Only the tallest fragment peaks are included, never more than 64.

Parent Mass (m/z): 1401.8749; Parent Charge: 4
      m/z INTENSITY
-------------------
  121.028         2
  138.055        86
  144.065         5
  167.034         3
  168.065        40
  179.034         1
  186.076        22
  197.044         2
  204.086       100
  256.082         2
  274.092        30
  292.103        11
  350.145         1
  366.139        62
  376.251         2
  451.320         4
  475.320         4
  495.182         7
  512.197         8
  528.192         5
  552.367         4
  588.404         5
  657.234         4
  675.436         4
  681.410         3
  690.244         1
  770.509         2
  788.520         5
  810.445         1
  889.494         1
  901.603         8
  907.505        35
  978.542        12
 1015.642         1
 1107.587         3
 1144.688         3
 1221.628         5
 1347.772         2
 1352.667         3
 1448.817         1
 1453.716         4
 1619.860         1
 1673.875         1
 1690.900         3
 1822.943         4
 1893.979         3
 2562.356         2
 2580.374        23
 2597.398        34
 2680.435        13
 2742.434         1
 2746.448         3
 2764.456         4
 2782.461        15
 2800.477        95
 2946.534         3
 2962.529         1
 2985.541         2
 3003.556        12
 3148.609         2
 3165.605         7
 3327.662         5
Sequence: [TMTpro]-AVISLLN[Glycan:HexNAc5Hex6Fuc1NeuAc3]ETMNEAPEETK[TMTpro] [90%]
Error: +3.7 ppm | Matched intensity: 87% | Precursor neutral mass: 5603.470 Da
What each peak is:
138.06  HexNAc fragment
144.07  HexNAc fragment
168.07  HexNAc-2H2O
186.08  HexNAc-H2O
204.09  HexNAc
274.09  NeuAc-H2O
292.10  NeuAc
366.14  HexHexNAc
376.25  b(1)
451.32  y(1)
475.32  b(2)
512.20  HexHexNAcFuc
528.19  Hex2HexNAc
552.37  y(2)
588.40  b(3)
657.23  HexHexNAcNeuAc
675.44  b(4)
681.41  y(3)
770.51  b(5)-H2O
788.52  b(5)
810.45  y(4)
889.49  y(5)-H2O
901.60  b(6)
907.51  y(5)
978.54  y(6)
1015.64  b(7)
1107.59  y(7)
1144.69  b(8)
1221.63  y(8)
1352.67  y(9)
1453.72  y(10)
1619.86  b(12)
1673.88  b(13)-NH3
1690.90  b(13)
2597.40  Y0
2800.48  Y1
2946.53  Y1+Fuc
3003.56  Y2
3165.61  Y3
3327.66  Y4

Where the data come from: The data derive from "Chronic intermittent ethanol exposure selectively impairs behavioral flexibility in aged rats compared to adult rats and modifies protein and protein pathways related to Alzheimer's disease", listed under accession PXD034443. Source species: Rattus norvegicus. Conditions of this sample: material: hippocampus; time: young adult (8 weeks old at start); tmt mix: ethanol gavage and water gavage rats; fraction: 19. Digestion of the proteins employed trypsin. Data acquired on Q Exactive HF.